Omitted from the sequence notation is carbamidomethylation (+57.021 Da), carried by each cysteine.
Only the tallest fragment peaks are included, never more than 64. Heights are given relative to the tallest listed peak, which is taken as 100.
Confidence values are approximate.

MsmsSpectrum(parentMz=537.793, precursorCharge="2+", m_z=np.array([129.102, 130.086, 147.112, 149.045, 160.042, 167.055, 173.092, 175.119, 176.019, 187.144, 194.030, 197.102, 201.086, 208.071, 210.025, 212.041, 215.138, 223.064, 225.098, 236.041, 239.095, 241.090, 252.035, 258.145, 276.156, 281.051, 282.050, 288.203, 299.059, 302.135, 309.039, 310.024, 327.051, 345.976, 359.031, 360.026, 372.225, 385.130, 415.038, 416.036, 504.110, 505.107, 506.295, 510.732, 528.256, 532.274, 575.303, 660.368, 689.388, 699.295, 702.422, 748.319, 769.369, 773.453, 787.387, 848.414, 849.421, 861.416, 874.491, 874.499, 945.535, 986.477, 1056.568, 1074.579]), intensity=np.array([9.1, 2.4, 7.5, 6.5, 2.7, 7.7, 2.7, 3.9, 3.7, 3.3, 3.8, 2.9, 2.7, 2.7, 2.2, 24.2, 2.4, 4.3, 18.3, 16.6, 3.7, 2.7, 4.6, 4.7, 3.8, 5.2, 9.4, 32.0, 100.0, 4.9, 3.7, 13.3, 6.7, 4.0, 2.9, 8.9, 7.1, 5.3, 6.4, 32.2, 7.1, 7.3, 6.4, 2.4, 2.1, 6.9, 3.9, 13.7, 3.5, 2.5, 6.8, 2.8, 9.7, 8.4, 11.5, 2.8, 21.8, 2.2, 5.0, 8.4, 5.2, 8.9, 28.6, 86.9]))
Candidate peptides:
- EATLKEDLR (prob. 0.99)
Calculated monoisotopic mass: 1073.5717 Da
Bond coverage: 7 of 8
Neutral mass: 1073.571 Da
Order taken from the database: E6-D7
Matched peaks:
m/z 1074.579: parent
m/z 288.203: y(2)
m/z 660.368: y(5)
m/z 787.387: b(7)
m/z 769.369: b(7)-H2O
m/z 874.499: y(7)
m/z 773.453: y(6)
m/z 532.274: y(4)
m/z 945.535: y(8)
m/z 302.135: b(3)
m/z 175.119: y(1)
m/z 173.092: a(2)
m/z 201.086: b(2)

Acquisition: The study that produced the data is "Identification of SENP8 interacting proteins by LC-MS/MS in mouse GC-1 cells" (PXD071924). Source species: Mus musculus. Experimental condition: strain: GC-1 spermatogonial cell line; material: cell lysate; extract: anti-Flag immunoprecipitation, in-gel digest. Digestion enzyme: trypsin. The instrument was Orbitrap Fusion Lumos. The software merged each recognised isotope cluster into one peak at charge 1.